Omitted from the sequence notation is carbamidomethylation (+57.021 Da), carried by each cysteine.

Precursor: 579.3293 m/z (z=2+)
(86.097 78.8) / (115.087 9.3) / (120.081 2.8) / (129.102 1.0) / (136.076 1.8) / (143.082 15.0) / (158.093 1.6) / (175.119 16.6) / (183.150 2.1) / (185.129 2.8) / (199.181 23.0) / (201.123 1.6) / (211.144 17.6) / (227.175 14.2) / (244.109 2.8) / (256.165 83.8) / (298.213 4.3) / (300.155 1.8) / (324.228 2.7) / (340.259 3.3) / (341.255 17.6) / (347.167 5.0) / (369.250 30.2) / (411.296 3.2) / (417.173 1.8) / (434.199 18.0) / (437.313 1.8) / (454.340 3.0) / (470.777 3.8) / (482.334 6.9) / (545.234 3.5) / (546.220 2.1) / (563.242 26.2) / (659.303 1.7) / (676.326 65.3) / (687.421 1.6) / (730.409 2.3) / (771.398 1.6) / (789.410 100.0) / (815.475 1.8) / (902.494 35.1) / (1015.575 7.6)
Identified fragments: y1 = 175.12, y3 = 347.17, y4 = 434.20, y5 = 563.24, y6 = 676.33, y7 = 789.41, y8 = 902.49, y9 = 1015.58, b2 = 143.08, b3 = 256.17, b4 = 369.25, b5 = 482.33, y1-17 = 158.09, y4-17 = 417.17, y5-18 = 545.23, y5-17 = 546.22, y6-17 = 659.30, y7-18 = 771.40, a2 = 115.09, a4 = 341.26, a5 = 454.34, AL internal = 185.13, LI-28 internal = 199.18, LI internal = 227.18, ALI internal = 298.21, LII internal = 340.26, ALII internal = 411.30, immonium L/I = 86.10
Candidate sequences: {"AALIILESGDR": "99%"}
Molecular formula: C50H88N14O17
Monoisotopic mass: 1156.6452 Da
Matched intensity: 93%
Bonds covered: 8 of 10
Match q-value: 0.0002
Observed mass: 1156.644 Da
Order taken from the database: G9-D10

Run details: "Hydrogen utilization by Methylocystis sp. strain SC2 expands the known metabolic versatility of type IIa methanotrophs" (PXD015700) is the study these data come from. Sample source (organism): Methylocystis hydrogenophila. Recorded for this sample: strain: SC2; material: cells. Digestion enzyme: trypsin. Note that the instrument was Q Exactive.